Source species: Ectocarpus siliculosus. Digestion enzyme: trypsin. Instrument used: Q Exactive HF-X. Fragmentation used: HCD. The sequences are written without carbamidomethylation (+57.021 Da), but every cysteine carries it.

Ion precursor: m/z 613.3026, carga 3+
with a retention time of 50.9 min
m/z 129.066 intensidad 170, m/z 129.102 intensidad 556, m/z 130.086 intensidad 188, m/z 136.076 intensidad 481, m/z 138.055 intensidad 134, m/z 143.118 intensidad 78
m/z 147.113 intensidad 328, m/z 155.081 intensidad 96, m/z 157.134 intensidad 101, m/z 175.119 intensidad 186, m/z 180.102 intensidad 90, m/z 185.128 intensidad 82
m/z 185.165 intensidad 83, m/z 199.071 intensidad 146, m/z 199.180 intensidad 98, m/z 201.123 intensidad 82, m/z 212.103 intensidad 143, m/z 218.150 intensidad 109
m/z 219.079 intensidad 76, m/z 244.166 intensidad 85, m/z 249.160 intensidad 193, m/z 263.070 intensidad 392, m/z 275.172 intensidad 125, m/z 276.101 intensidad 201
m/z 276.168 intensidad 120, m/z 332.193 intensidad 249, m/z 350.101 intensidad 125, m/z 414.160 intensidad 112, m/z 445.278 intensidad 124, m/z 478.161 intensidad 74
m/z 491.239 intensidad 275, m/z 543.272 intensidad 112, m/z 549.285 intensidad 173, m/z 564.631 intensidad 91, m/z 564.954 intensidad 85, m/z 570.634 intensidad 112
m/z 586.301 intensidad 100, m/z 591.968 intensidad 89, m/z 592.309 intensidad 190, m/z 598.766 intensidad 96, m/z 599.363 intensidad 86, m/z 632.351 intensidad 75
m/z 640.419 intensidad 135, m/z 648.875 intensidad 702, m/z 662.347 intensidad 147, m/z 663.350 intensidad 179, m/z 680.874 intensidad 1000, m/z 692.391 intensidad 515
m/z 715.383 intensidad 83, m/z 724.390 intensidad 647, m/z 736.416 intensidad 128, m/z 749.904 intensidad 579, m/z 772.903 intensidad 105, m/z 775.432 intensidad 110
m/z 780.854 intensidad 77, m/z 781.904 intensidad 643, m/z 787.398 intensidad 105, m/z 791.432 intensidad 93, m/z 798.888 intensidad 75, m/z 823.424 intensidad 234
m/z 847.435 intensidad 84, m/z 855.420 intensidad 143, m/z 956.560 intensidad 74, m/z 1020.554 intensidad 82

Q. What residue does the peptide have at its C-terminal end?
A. K, lysine.

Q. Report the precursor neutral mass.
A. 1836.886 Da, calculated as (m/z − 1.00728) × 3.

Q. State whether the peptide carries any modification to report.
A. Yes, as follows: oxidation on M3 and oxidation on M13.

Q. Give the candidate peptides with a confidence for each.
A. GAM(+15.99)DSPSRPFLAM(+15.99)IGGAK (0.99)

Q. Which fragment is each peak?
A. 129.066 b2 | 129.102 y1-H2O | 130.086 y1-NH3 | 147.113 y1 | 201.123 y2-NH3 | 212.103 b3-CH4SO | 218.150 y2 | 275.172 y3 | 276.101 b3 | 332.193 y4 | 350.101 int. M(+15.99)DS | 414.160 b5-CH4SO | 445.278 y5 | 478.161 b5 | 591.968 p-CH4SO^3 | 592.309 y6 | 632.351 y12^2 | 648.875 y13-CH4SO^2 | 663.350 y7 | 680.874 y13^2 | 692.391 y14-CH4SO^2 | 715.383 y14-H2O^2 | 724.390 y14^2 | 749.904 y15-CH4SO^2 | 772.903 y15-H2O^2 | 781.904 y15^2 | 823.424 y16-CH4SO^2 | 855.420 y16^2 | 956.560 y10-CH4SO | 1020.554 y10

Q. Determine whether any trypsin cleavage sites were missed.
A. Missed sites: 0.